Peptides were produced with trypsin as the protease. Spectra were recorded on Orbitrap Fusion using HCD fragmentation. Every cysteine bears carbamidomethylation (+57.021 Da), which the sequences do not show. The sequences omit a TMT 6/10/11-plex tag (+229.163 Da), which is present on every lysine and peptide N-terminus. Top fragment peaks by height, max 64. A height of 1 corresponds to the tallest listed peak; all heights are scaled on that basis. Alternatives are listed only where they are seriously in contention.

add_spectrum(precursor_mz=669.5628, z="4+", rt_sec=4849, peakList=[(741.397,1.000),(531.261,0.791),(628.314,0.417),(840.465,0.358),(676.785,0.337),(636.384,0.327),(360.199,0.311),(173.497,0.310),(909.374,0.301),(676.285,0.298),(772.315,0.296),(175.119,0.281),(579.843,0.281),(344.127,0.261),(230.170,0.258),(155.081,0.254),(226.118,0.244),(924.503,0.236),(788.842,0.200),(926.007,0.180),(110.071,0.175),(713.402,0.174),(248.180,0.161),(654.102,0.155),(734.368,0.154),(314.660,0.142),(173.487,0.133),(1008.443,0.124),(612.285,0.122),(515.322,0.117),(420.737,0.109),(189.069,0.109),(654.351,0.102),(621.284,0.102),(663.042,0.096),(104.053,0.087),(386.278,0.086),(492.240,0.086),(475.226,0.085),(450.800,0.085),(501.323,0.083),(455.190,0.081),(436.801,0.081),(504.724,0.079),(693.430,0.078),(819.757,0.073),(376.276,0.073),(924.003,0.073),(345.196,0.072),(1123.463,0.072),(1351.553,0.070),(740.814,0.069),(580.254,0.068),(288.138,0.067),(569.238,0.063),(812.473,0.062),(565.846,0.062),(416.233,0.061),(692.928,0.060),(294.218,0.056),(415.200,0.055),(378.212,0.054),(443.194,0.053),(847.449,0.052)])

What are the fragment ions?
104.053 [immonium M]; 110.071 [immonium H]; 155.081 [internal PG]; 175.119 [y1]; 189.069 [internal MG]; 226.118 [internal GAP]; 230.170 [whole tag]; 288.138 [internal VMG]; 344.127 [internal PMD]; 345.196 [b1]; 360.199 [y3]; 416.233 [b2]; 443.194 [internal PMDV]; 455.190 [y7^2]; 475.226 [y4]; 504.724 [y8^2]; 531.261 [b3]; 569.238 [internal PGAPMD]; 580.254 [internal PMDVH]; 612.285 [y5]; 628.314 [b4]; 676.285 [y11^2]; 676.785 [y11^2 M+1]; 713.402 [a5]; 741.397 [b5]; 772.315 [y6]; 788.842 [y14^2]; 812.473 [a6]; 840.465 [b6]; 909.374 [y7]; 1008.443 [y8]; 1123.463 [y9]; 1351.553 [y11]

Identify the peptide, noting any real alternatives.
DADPLVMGAPGAPMDVHCHDANR
Reliability: 99%
Alternatives: -

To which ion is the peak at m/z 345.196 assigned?
The annotation at m/z 345.196 is b1, which stands for the first residue (D), charge 1+.

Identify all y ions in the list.
y1, y3, y4, y5, y6, y7, y8, y9, y11 and y14.

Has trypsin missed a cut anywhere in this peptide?
It has none.